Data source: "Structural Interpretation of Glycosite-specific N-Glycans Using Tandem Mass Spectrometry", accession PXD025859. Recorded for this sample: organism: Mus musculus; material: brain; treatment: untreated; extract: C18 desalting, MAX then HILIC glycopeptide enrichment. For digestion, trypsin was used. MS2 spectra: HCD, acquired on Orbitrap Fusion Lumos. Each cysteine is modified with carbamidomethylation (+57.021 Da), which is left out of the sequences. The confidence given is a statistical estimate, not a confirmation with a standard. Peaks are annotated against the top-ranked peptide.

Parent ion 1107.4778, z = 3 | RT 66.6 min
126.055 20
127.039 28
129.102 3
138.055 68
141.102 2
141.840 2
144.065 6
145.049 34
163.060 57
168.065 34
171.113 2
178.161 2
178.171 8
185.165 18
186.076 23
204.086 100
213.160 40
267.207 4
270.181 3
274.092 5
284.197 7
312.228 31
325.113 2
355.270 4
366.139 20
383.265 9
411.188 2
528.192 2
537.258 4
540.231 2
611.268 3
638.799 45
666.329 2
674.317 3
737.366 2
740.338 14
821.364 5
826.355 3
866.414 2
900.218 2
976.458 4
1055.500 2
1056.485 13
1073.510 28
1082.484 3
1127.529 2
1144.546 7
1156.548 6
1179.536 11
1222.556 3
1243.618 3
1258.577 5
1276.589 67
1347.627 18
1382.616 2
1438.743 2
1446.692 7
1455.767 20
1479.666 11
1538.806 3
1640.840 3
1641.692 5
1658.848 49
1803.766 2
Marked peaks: 976.458 (y9); 1073.510 (y10); 537.258 (y10 2+); 1144.546 (y11); 1243.618 (y12); 213.160 (b2); 312.228 (b3); 383.265 (b4); 129.102 (y1-H2O); 1055.500 (y10-H2O); 1056.485 (y10-NH3); 1127.529 (y11-NH3); 185.165 (a2); 355.270 (a4); 138.055 (ox HexNAc fragment); 144.065 (ox HexNAc fragment); 168.065 (ox HexNAc-2H2O); 186.076 (ox HexNAc-H2O); 204.086 (ox HexNAc); 366.139 (ox HexHexNAc); 528.192 (ox Hex2HexNAc); 1455.767 (Y0); 1658.848 (Y1); 171.113 (int VA); 284.197 (int LVA); 411.188 (int PPSE); 540.231 (int PPSEE); 611.268 (int PPSEEA)
First choice: VLVAPPSEEANTTK with an N-glycan of about 1865 Da, composition not settled [highly likely]
Neutral mass: 3319.412 Da